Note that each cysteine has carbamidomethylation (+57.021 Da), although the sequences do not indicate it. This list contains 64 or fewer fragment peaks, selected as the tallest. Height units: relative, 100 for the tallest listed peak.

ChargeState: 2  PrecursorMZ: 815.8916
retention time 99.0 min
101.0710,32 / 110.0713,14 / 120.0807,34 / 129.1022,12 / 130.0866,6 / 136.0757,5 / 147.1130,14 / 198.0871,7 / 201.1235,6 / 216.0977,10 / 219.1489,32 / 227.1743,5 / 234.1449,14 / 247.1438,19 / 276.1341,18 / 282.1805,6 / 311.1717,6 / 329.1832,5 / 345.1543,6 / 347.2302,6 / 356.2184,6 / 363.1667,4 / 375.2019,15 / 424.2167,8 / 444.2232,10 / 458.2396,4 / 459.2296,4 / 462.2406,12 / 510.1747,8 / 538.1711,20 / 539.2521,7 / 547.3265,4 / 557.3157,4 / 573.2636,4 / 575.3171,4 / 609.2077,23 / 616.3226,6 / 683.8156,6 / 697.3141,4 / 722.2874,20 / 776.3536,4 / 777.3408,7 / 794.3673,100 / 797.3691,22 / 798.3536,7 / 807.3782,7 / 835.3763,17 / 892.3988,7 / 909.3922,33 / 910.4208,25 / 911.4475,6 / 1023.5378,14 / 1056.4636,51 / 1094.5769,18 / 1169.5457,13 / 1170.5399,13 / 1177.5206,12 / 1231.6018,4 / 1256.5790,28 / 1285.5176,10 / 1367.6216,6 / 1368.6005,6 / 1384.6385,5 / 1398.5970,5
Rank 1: VFQSLFDPSADNYK - 0.99
Theoretical neutral mass: 1629.7675 Da
Precursor mass error: +0.7 ppm
Explained intensity: 63%
Cleavages seen: 9 of 13
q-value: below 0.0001
Measured neutral mass: 1629.769 Da
Order not fixed by the main ion series: V1-F2, S9-D11, N12-Y13
Ions assigned: 101.0710 (immonium Q), 120.0807 (immonium F), 129.1022 (y1-H2O), 130.0866 (y1-NH3), 136.0757 (immonium Y), 147.1130 (y1), 198.0871 (int QS-H2O), 201.1235 (int SL), 216.0977 (int QS), 219.1489 (a2), 247.1438 (b2), 276.1341 (int FQ), 311.1717 (int QSL-H2O), 329.1832 (int QSL), 345.1543 (int FQS-H2O), 363.1667 (int FQS), 375.2019 (b3), 424.2167 (y3), 444.2232 (b4-H2O), 547.3265 (a5), 575.3171 (b5), 683.8156 (y12-H2O++), 697.3141 (y6), 776.3536 (y7-H2O), 777.3408 (y7-NH3), 794.3673 (y7), 807.3782 (precursor-NH3++), 909.3922 (y8), 1056.4636 (y9), 1169.5457 (y10), 1170.5399 (y10 isotope), 1256.5790 (y11), 1367.6216 (y12-NH3), 1384.6385 (y12)

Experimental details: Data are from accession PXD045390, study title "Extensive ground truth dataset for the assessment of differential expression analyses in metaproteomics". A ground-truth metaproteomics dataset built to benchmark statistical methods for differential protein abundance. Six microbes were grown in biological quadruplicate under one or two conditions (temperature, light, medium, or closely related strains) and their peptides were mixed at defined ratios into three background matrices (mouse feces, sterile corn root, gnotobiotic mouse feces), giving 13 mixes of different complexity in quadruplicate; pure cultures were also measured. The proteins had been digested by trypsin. Peptides were fragmented with HCD and the spectra were recorded on Orbitrap Exploris 480.